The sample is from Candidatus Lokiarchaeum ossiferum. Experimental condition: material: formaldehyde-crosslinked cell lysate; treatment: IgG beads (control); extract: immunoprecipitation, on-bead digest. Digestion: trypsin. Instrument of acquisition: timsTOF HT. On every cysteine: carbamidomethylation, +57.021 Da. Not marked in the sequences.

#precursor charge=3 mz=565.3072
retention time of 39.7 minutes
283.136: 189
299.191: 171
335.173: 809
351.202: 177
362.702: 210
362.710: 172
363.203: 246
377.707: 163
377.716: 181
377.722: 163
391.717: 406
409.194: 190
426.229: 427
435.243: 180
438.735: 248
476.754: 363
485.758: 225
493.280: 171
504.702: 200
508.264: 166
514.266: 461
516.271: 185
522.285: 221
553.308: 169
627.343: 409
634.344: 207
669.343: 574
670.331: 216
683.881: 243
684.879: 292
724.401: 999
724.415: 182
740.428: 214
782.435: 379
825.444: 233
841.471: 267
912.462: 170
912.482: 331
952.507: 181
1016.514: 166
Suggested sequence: FIRHDISTPIYFGK
Estimated probability: 99%
Close rivals: none in contention
Modifications: none | Calculated monoisotopic mass: 1692.8988 Da | Precursor error: +0.6 ppm | Intensity explained: 59% | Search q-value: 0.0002 | Source protein: GDP-L-fucose synthase (NEF87_003990, A0ABY6HWA6) | Precursor neutral mass: 1692.900 Da
Peak identities: {"335.173": "b5 2+", "351.202": "y3", "362.702": "y6 2+", "391.717": "b6 2+", "409.194": "int(RHD)", "426.229": "b7-H2O 2+", "435.243": "b7 2+", "476.754": "b8-H2O 2+", "485.758": "b8 2+", "514.266": "y4", "627.343": "y5", "669.343": "b5", "724.401": "y6", "782.435": "b6", "825.444": "y7", "912.482": "y8", "952.507": "b8-H2O"}